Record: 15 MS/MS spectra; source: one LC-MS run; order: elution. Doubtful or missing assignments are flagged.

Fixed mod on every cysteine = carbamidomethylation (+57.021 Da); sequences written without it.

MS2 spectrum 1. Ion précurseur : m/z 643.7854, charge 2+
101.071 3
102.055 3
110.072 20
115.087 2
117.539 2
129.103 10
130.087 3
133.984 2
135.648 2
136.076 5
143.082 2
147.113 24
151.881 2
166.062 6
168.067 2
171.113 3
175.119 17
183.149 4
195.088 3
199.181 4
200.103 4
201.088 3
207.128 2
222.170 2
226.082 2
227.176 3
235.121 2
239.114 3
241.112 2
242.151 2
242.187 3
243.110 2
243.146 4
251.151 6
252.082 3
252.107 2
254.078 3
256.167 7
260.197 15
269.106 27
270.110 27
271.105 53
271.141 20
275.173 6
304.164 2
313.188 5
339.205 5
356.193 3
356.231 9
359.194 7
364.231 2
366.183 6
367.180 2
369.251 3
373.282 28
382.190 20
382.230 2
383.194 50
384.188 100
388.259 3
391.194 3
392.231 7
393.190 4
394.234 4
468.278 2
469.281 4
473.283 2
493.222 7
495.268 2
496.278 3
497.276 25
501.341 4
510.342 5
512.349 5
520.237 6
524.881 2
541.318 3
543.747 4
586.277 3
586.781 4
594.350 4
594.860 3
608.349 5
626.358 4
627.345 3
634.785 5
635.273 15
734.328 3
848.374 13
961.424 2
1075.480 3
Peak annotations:
  175.119 y1
  304.164 y2
  391.194 y3
  520.237 y4
  635.273 y5
  734.328 y6
  848.374 y7
  493.222 y8^2
  543.747 y9^2
  201.088 b2
  102.055 a1
  634.785 p-18^2
  110.072 Imm-H
Candidate peptides:
- EATHNVDESER	0.90
Calculated mass: 1285.5535 Da | Mass error: +2.2 ppm | Observed mass: 1285.556 Da

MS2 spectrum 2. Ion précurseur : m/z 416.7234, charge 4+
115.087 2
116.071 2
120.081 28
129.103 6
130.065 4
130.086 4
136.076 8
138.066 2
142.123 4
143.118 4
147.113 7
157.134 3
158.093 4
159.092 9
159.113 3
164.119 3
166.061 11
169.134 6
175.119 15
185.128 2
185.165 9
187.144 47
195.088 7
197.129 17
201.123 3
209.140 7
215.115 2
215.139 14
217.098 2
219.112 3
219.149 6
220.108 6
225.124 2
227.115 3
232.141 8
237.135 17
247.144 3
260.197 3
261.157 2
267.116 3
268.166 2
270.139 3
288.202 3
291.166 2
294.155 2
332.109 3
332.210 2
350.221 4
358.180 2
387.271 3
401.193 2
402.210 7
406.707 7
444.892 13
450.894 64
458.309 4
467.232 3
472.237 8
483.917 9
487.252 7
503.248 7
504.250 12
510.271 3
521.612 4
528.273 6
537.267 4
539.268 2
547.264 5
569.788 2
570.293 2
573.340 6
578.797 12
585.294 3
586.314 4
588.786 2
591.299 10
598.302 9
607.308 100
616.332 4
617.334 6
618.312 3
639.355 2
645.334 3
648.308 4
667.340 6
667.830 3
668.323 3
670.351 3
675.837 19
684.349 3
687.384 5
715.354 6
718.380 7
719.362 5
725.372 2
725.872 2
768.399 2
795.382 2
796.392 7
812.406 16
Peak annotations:
  175.119 y1
  232.141 y2
  547.264 y4
  715.354 y6
  358.180 y6^2
  812.406 y7
  406.707 y7^2
  528.273 y9^2
  578.797 y10^2
  607.308 y11^2
  675.837 y12^2
  450.894 y12^3
  725.372 y13^2
  483.917 y13^3
  521.612 y14^3
  215.139 b2
  158.093 y1-17
  215.115 y2-17
  401.193 y3-17
  795.382 y7-17
  569.788 y10-18^2
  598.302 y11-18^2
  197.129 b2-18
  187.144 a2
  195.088 int(HG)
  209.140 int(VH-28)
  237.135 int(VH)
  294.155 int(VHG)
  350.221 int(LVH)
  402.210 int(GTSR)
  159.092 Imm-W
  570.293 y10-18^2+i
  725.872 y13^2+i
Candidate peptides:
- TLVHGTSRPPAEWGR	0.99
Calculated mass: 1662.8590 Da | Mass error: +3.3 ppm | Observed mass: 1662.864 Da

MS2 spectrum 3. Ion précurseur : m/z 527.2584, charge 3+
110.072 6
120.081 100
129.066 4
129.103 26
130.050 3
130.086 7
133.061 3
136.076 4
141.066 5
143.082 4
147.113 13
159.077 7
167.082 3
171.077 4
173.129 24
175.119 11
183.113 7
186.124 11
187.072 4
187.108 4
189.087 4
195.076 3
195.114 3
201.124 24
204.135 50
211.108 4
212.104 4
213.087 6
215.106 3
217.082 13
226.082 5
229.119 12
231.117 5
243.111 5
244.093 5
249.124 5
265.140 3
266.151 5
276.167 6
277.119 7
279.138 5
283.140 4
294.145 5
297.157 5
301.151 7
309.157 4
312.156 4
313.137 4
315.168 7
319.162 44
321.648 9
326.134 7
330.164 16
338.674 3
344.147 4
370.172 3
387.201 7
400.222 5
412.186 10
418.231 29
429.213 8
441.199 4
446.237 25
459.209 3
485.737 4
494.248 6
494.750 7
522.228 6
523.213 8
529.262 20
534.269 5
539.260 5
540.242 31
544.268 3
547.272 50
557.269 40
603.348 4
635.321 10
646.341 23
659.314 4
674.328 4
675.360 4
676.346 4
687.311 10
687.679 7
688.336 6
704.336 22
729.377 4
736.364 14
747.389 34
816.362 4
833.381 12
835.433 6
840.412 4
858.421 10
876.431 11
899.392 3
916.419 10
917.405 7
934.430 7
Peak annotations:
  147.113 y1
  204.135 y2
  319.162 y3
  418.231 y4
  547.272 y5
  646.341 y6
  747.389 y7
  876.431 y8
  186.124 b2
  315.168 b3
  429.213 b4
  215.106 b4^2
  557.269 b5
  279.138 b5^2
  704.336 b6
  833.381 b7
  934.430 b8
  129.103 y1-18
  130.086 y1-17
  187.108 y2-17
  301.151 y3-18
  400.222 y4-18
  529.262 y5-18
  729.377 y7-18
  858.421 y8-18
  297.157 b3-18
  412.186 b4-17
  539.260 b5-18
  540.242 b5-17
  687.311 b6-17
  916.419 b8-18
  917.405 b8-17
  459.209 b8-17^2
  676.346 a6
  159.077 int(GE-28)
  173.129 int(TV-28)
  183.113 int(TV-18)
  187.072 int(GE)
  201.124 int(TV)
  211.108 int(VE-18)
  226.082 int(EN-18)
  229.119 int(VE)
  243.111 int(NQ)
  244.093 int(EN)
  249.124 int(FE-28)
  277.119 int(FE)
  312.156 int(ETV-18)
  326.134 int(EVD-18)
  330.164 int(ETV)
  344.147 int(EVD)
  120.081 Imm-F
Candidate peptides:
- KGENQFETVEVDGK	0.99
Calculated mass: 1578.7526 Da | Mass error: +0.5 ppm | Observed mass: 1578.753 Da

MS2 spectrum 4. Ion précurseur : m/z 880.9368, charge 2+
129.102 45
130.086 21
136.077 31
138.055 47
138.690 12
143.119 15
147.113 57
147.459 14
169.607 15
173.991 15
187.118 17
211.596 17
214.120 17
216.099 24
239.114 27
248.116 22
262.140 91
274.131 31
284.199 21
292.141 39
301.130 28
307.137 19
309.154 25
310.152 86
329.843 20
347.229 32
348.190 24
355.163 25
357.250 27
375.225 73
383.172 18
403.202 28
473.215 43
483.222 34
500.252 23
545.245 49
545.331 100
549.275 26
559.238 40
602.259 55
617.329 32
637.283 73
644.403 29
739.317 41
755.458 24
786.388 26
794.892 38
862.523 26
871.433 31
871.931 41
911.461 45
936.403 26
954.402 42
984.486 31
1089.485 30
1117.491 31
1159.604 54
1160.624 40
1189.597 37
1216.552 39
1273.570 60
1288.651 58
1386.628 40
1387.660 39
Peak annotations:
  147.113 y1
  262.140 y2
  375.225 y3
  545.331 y5
  644.403 y6
  1159.604 y10
  1288.651 y11
  794.892 y13^2
  310.152 b3
  473.215 b4
  602.259 b5
  739.317 b6
  954.402 b8
  1117.491 b9
  559.238 b9^2
  1216.552 b10
  1273.570 b11
  637.283 b11^2
  1386.628 b12
  129.102 y1-18
  130.086 y1-17
  786.388 y13-17^2
  292.141 b3-18
  936.403 b8-18
  871.931 p-18^2
  216.099 int(SQ)
  239.114 int(TH)
  284.199 int(GLL)
  301.130 int(HY)
  136.077 Imm-Y
Candidate peptides:
- ATHYEHSQYVGLLDK	0.99
Calculated mass: 1759.8529 Da | Mass error: +3.5 ppm | Observed mass: 1759.859 Da

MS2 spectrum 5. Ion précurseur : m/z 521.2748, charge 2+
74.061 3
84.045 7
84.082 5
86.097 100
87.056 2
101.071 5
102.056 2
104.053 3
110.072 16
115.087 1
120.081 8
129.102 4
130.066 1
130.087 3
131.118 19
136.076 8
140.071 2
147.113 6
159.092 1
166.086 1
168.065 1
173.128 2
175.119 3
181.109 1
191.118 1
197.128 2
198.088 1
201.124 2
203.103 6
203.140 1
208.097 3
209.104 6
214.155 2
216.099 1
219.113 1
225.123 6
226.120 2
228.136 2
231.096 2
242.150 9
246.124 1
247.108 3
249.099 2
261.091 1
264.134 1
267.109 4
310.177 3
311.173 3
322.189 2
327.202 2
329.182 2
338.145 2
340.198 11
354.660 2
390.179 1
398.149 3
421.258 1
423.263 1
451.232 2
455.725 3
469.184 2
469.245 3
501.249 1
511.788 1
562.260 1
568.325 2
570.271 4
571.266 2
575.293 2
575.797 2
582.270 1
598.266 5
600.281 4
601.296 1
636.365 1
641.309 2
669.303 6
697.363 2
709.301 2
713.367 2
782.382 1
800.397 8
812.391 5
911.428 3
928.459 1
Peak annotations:
  203.140 y2
  340.198 y3
  469.245 y4
  600.281 y5
  713.367 y6
  800.397 y7
  928.459 y8
  242.150 b2
  329.182 b3
  455.725 b8^2
  322.189 y3-18
  451.232 y4-18
  226.120 y4-18^2
  582.270 y5-18
  782.382 y7-18
  911.428 y8-17
  225.123 b2-17
  311.173 b3-18
  214.155 a2
  173.128 int(SL-28)
  181.109 int(HA-28)
  198.088 int(QS-18)
  201.124 int(SL)
  209.104 int(HA)
  216.099 int(QS)
  249.099 int(EH-18)
  261.091 int(ME)
  267.109 int(EH)
  338.145 int(EHA)
  398.149 int(MEH)
  469.184 int(MEHA)
  84.045 Imm-E-18
  86.097 Imm-L/I
  101.071 Imm-Q
  102.056 Imm-E
  104.053 Imm-M
  110.072 Imm-H
Candidate peptides:
- IQSLMEHAL	0.99
Calculated mass: 1040.5325 Da | Mass error: +2.5 ppm | Observed mass: 1040.535 Da

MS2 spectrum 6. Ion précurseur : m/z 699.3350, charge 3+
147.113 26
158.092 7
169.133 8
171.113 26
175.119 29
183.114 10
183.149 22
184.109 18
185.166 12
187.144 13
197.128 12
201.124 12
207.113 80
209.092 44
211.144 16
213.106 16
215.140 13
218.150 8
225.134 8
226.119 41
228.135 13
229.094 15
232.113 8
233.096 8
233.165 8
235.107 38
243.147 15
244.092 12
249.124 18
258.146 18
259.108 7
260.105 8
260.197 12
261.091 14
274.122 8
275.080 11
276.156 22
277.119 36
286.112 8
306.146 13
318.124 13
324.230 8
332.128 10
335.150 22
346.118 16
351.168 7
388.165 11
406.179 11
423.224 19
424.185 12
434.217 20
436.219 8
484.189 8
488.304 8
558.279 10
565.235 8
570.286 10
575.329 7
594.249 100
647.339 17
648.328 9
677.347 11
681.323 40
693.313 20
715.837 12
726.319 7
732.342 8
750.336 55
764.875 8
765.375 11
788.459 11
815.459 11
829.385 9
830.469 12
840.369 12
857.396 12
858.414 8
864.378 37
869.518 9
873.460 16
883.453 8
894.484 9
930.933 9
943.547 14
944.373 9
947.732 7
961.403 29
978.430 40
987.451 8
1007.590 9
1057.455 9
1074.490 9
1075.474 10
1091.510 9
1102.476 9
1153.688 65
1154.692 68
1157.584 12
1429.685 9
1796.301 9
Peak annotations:
  175.119 y1
  335.150 y2
  434.217 y3
  594.249 y4
  693.313 y5
  750.336 y6
  864.378 y7
  978.430 y8
  1091.510 y9
  171.113 b2
  558.279 b5
  857.396 b9
  158.092 y1-17
  318.124 y2-17
  424.185 y7-17^2
  961.403 y8-17
  1074.490 y9-17
  726.319 b7-17
  840.369 b9-17
  987.451 b10-17
  229.094 int(NGG)
  286.112 int(NNG)
  346.118 int(NCA)
  388.165 int(INC)
Candidate peptides:
- AVINCANGGFLNNGVCVCR at M+1	0.85
Calculated mass: 2093.9557 Da | Observed mass: 2094.983 Da (M+1 peak)

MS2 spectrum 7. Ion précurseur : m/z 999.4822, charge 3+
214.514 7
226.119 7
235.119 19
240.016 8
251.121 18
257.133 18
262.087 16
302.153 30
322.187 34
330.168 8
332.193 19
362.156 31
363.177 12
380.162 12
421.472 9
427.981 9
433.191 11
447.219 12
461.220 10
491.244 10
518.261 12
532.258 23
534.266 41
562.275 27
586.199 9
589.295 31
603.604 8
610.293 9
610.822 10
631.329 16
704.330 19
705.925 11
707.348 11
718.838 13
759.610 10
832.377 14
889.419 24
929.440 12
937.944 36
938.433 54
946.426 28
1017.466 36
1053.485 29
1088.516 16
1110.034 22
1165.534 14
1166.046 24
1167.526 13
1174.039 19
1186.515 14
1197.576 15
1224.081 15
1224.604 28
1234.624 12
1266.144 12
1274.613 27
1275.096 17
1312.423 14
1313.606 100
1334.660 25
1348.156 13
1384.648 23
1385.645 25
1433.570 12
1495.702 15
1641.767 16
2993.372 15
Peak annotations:
  332.193 y3
  447.219 y4
  518.261 y5
  589.295 y6
  704.330 y7
  832.377 y8
  946.426 y9
  1017.466 y10
  1088.516 y11
  1313.606 y14
  1384.648 y15
  1641.767 y17
  938.433 y19^2
  1053.485 y21^2
  1110.034 y22^2
  1224.081 y24^2
  1274.613 y25^2
  1348.156 y26^2
  302.153 b3
  251.121 y5-17^2
  1495.702 y16-17
  929.440 y19-18^2
  1165.534 y23-18^2
  1166.046 y23-17^2
  532.258 b5-18
  631.329 b6-18
  226.119 int(APG)
  235.119 int(PH)
  330.168 int(TVE)
  1385.645 y15+i
Candidate peptides:
- AVMFTVEITEPHQ[Deamidated]QAPGAAANQDAADNAK	0.35
- AVMFTVEITEPHQQ[Deamidated]APGAAANQDAADNAK	0.25
- AVMFTVEITEPHQQAPGAAANQDAADNAK at M+1	0.10
Observed mass: 2995.425 Da

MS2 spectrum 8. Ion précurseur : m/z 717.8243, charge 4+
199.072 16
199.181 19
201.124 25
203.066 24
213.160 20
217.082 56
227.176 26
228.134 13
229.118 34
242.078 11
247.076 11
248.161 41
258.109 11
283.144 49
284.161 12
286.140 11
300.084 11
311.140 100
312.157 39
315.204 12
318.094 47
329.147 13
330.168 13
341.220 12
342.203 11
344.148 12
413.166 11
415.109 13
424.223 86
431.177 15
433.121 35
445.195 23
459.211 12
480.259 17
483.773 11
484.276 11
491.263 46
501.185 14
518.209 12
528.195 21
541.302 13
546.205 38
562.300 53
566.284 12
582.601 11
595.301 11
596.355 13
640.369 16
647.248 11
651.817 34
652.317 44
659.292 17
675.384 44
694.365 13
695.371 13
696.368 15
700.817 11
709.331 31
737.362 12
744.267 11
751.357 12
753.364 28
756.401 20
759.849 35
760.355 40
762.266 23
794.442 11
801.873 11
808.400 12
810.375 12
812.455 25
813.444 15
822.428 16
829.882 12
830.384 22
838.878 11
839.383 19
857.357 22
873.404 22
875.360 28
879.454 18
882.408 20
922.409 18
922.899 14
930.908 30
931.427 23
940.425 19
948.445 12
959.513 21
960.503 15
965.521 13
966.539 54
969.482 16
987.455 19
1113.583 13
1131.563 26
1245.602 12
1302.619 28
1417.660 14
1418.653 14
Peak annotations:
  248.161 y2
  491.263 y4
  562.300 y5
  675.384 y6
  812.455 y7
  959.513 y8
  480.259 y8^2
  1131.563 y10
  566.284 y10^2
  1245.602 y11
  1302.619 y12
  651.817 y12^2
  1417.660 y13
  709.331 y13^2
  759.849 y14^2
  810.375 y15^2
  838.878 y16^2
  882.408 y17^2
  217.082 b2
  330.168 b3
  445.195 b4
  647.248 b6
  762.266 b7
  875.360 b8
  794.442 y7-18
  700.817 y13-17^2
  801.873 y15-17^2
  829.882 y16-18^2
  830.384 y16-17^2
  873.404 y17-18^2
  930.908 y18-18^2
  987.455 y19-18^2
  199.072 b2-18
  312.157 b3-18
  744.267 b7-18
  857.357 b8-18
  300.084 int(DSD-18)
  318.094 int(DSD)
  342.203 int(DLL)
  344.148 int(DDL)
  431.177 int(LDSD)
  433.121 int(DSDD)
  652.317 y12^2+i
  760.355 y14^2+i
  839.383 y16^2+i
  1418.653 y13+i
Candidate peptides:
- DTLDSDDLLDSGTTDGNGDFHLAGWTK at M+2	0.99
Calculated mass: 2865.2577 Da | Observed mass: 2867.268 Da (M+2 peak)

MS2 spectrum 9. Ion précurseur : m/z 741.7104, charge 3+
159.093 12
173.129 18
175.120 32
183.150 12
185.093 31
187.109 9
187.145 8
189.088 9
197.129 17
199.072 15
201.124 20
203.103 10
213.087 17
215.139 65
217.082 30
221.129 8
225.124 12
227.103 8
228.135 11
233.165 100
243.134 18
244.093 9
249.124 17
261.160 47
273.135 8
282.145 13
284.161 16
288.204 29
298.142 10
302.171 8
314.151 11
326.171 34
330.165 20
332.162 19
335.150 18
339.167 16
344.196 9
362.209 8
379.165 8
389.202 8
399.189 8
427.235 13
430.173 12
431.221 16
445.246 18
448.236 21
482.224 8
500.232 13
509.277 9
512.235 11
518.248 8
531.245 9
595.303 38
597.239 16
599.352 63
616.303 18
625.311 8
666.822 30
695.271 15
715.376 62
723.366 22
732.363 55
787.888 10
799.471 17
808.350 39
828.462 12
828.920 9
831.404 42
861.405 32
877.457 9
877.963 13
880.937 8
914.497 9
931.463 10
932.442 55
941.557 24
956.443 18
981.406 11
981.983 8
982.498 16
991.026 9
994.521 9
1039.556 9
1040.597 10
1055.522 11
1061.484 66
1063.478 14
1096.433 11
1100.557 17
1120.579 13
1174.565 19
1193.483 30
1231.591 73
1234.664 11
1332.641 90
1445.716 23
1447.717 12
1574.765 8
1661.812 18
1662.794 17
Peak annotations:
  175.120 y1
  335.150 y2
  448.236 y3
  595.303 y4
  732.363 y5
  861.405 y6
  932.442 y7
  1061.484 y8
  531.245 y8^2
  1174.565 y9
  1231.591 y10
  616.303 y10^2
  1332.641 y11
  666.822 y11^2
  1445.716 y12
  723.366 y12^2
  1574.765 y13
  787.888 y13^2
  1661.812 y14
  831.404 y14^2
  880.937 y15^2
  931.463 y16^2
  981.983 y17^2
  1055.522 y18^2
  261.160 b2
  362.209 b3
  344.196 b3-18
  445.246 b4-18
  233.165 a2
  173.129 int(TV-28)
  185.093 int(TT-18)
  187.109 int(VS)
  187.145 int(IT-28)
  189.088 int(SE-28)
  197.129 int(IT-18)
  199.072 int(SE-18)
  201.124 int(TV)
  203.103 int(TT)
  215.139 int(IT)
  217.082 int(SE)
  221.129 int(FT-28)
  225.124 int(EI-18)
  243.134 int(EI)
  249.124 int(FT)
  284.161 int(TTV-18)
  302.171 int(TTV)
  330.165 int(SEI)
  389.202 int(TTVS)
Candidate peptides:
- IFTTVSEITGLEAEHFLCR	0.99
Calculated mass: 2222.1042 Da | Mass error: +2.3 ppm | Observed mass: 2222.109 Da

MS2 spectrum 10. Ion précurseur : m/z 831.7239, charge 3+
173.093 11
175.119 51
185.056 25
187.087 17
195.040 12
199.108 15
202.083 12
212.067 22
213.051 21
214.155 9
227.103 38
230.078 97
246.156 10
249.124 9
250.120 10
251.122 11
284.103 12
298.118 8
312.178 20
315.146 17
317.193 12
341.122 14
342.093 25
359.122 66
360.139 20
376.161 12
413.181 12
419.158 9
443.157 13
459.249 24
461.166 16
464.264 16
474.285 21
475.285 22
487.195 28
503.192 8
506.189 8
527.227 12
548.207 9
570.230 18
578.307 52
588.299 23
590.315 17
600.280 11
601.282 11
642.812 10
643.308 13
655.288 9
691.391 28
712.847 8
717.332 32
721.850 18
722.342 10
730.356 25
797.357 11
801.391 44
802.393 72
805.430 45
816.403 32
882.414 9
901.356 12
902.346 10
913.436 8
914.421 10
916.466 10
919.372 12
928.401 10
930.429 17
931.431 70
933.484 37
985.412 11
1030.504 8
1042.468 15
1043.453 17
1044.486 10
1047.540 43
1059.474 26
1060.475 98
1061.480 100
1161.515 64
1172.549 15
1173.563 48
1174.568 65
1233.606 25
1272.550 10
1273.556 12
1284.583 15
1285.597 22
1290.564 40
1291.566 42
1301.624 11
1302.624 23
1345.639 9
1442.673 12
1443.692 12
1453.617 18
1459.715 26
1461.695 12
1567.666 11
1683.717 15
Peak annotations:
  175.119 y1
  246.156 y2
  317.193 y3
  464.264 y4
  578.307 y5
  691.391 y6
  805.430 y7
  933.484 y8
  1047.540 y9
  1233.606 y10
  1459.715 y12
  730.356 y12^2
  919.372 b8
  916.466 y8-17
  1030.504 y9-17
  1345.639 y11-17
  1442.673 y12-17
  721.850 y12-17^2
  1172.549 y20-18^2
  570.230 b5-18
  901.356 b8-18
  902.346 b8-17
  413.181 int(PEW)
  527.227 int(PEWN)
  655.288 int(PEWNQ)
Candidate peptides:
- ETWNGMEALPEWNQNINFAAR at M+2	0.99
Calculated mass: 2490.1386 Da | Observed mass: 2492.150 Da (M+2 peak)

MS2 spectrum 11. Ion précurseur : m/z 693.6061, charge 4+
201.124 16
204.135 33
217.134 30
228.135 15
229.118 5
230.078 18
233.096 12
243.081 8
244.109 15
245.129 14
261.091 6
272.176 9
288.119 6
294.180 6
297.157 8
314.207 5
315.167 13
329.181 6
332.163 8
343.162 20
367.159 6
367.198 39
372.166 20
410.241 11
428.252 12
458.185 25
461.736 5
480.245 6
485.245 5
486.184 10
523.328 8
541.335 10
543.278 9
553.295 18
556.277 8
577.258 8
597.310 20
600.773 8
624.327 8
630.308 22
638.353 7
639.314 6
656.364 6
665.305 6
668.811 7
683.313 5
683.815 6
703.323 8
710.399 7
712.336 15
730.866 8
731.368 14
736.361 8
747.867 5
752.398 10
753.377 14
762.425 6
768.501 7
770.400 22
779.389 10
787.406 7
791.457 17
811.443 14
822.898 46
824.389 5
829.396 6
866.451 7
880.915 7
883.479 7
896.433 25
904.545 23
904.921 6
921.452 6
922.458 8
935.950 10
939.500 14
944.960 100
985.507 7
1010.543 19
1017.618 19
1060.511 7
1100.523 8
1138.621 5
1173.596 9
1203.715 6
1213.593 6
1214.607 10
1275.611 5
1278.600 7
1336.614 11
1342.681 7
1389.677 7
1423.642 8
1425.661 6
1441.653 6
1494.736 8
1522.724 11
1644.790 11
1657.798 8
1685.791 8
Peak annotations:
  204.135 y2
  367.198 y3
  553.295 y5
  829.396 y7
  985.507 y8
  329.181 y8^3
  1100.523 y9
  1342.681 y11
  779.389 y13^2
  1644.790 y14
  822.898 y14^2
  896.433 y15^2
  944.960 y16^2
  630.308 y16^3
  228.135 b2
  315.167 b3
  428.252 b4
  541.335 b5
  656.364 b6
  770.400 b7
  883.479 b8
  665.305 y6-17
  935.950 y16-18^2
  297.157 b3-18
  410.241 b4-18
  523.328 b5-18
  638.353 b6-18
  752.398 b7-18
  753.377 b7-17
  866.451 b8-17
  1275.611 b22-18^2
  201.124 int(SL)
  217.134 int(PF-28)
  229.118 int(LN[Deamidated])
  230.078 int(N[Deamidated]N)
  245.129 int(PF)
  314.207 int(SLL)
  332.163 int(PFS)
  343.162 int(LN[Deamidated]N)
Candidate peptides:
- VQSLLN[Deamidated]NIPFSSQEIDRFESVYGK	0.85
- VQSLLNN[Deamidated]IPFSSQEIDRFESVYGK	0.15
Too few site-determining ions to place the modification firmly.
Calculated mass: 2770.3814 Da | Mass error: +5.0 ppm | Observed mass: 2770.395 Da

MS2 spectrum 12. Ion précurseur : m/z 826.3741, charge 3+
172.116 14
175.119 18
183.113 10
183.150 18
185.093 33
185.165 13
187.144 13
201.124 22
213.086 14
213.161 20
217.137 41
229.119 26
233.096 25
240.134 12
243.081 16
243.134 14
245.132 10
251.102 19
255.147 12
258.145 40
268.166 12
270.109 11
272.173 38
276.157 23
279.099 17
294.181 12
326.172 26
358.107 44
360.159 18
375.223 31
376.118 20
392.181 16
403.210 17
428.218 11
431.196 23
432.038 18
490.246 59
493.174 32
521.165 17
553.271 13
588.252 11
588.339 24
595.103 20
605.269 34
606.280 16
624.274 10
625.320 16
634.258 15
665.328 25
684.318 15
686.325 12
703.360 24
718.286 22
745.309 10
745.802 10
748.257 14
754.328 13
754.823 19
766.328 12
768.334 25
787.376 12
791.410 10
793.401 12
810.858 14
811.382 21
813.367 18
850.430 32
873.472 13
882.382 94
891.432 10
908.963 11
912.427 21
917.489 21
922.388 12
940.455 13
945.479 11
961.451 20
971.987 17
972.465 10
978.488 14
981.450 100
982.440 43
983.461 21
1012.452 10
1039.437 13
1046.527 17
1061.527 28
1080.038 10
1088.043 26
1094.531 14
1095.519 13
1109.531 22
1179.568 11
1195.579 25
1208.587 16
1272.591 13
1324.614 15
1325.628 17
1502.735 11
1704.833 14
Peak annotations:
  175.119 y1
  272.173 y2
  403.210 y3
  490.246 y4
  605.269 y5
  768.334 y6
  882.382 y7
  981.450 y8
  1094.531 y9
  1195.579 y10
  1324.614 y11
  245.132 b2
  360.159 b3
  431.196 b4
  766.328 b7
  255.147 y2-17
  588.252 y5-17
  217.137 a2
  1325.628 y11+i
Candidate peptides:
- MIDAMGFGTDIETIVNYDSMPR at M+1	0.45
Observed mass: 2476.100 Da (M+1 peak)

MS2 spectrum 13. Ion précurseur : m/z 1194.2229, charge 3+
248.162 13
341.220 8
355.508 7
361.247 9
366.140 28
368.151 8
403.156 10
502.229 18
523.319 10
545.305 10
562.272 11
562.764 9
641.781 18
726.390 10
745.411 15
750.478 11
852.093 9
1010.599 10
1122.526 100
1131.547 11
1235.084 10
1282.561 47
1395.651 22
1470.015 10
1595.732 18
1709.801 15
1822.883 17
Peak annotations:
  1595.732 y14
  1122.526 b9
  1282.561 b10
  641.781 b10^2
Candidate peptides:
- FILRGYCPDCNQVFVDETSTQNHKQNSGHK at M+1	0.40
- FILRGYCPDCN[Deamidated]QVFVDETSTQNHKQNSGHK	0.05
The extra dalton could be deamidation or an isotope peak.
Observed mass: 3579.647 Da (M+1 peak)

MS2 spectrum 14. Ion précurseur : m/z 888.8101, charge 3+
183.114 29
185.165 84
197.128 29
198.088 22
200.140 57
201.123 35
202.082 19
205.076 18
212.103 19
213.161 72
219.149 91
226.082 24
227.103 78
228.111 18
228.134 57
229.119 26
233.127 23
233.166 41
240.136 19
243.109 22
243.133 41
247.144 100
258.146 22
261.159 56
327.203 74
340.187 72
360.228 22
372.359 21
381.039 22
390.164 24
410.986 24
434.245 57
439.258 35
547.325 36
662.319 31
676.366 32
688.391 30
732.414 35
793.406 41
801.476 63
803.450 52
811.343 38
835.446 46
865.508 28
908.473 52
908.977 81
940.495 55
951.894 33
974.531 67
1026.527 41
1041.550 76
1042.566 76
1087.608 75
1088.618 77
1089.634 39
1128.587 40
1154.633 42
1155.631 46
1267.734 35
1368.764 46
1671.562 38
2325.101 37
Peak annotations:
  732.414 y6
  803.450 y7
  940.495 y8
  1041.550 y9
  1154.633 y10
  1368.764 y12
  908.473 y16^2
  247.144 b2
  676.366 y12-17^2
  219.149 a2
  340.187 int(PEL)
  360.228 int(LVF)
  390.164 int(YPE)
  439.258 int(PELV)
  908.977 y16^2+i
  1155.631 y10+i
Candidate peptides:
- VFYPELVFGNETLITHAAIEMLR at M+1	0.85
Calculated mass: 2662.3829 Da | Observed mass: 2663.408 Da (M+1 peak)

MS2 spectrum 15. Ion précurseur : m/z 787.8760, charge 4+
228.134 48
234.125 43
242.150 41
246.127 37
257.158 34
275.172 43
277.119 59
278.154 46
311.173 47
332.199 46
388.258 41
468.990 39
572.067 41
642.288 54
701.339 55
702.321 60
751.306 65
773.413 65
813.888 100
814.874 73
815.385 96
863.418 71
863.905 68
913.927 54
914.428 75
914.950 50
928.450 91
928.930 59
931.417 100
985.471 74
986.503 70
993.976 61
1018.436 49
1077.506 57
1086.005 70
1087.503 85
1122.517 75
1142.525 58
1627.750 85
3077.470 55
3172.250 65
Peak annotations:
  275.172 y2
  388.258 y3
  985.471 y8
  1122.517 y9
  813.888 y13^2
  863.418 y14^2
  913.927 y15^2
  1086.005 y19^2
  1142.525 y20^2
  332.199 b3
  751.306 b7
  1077.506 y19-17^2
  914.428 y15^2+i
Candidate peptides:
- ALFSGDCILGEGTTVFEDLHDYMTSLQK at M+1	0.90
Calculated mass: 3146.4577 Da | Observed mass: 3147.475 Da (M+1 peak)

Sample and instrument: The proteins had been digested by trypsin. Fragmentation = HCD.